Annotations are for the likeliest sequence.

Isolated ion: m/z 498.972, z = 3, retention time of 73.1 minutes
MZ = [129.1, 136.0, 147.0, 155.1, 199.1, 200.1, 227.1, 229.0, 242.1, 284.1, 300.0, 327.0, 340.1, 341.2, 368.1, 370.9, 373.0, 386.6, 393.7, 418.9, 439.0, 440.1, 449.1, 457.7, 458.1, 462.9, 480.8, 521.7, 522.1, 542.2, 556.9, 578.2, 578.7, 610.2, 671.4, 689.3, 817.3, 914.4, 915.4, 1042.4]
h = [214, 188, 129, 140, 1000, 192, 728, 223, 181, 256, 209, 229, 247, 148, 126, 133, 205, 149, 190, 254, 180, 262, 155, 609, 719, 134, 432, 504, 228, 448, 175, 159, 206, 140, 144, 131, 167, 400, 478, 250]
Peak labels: y1-H2O at 129.1, y1 at 147.0, a2 at 199.1, b2 at 227.1, b3 at 340.1, b8(2+) at 368.1, y10(2+) at 458.1, y12(2+) at 521.7, y13(2+) at 578.7, y7 at 689.3, y9 at 817.3, y10 at 914.4, y12 at 1042.4
Likeliest peptide: LILLGAPGAGKGTQAK [90%]
Modified residues: none; Molecular formula: C67H119N19O19; Bond coverage: 8 of 15; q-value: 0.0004; Measured neutral mass: 1493.894 Da; Order not fixed by the main ion series: G5-A6, G10-A15

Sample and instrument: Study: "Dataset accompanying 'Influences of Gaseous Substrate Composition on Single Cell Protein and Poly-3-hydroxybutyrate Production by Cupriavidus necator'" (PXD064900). The origin of the sample is Cupriavidus necator H16. Experimental condition: strain: H16 (ATCC 17699); material: cell pellet; medium: defined minimal medium DSM 55 modified. Enzyme: trypsin. These spectra were measured on Orbitrap Fusion Lumos. Low-resolution MS/MS; allow 0.5 m/z on fragment masses.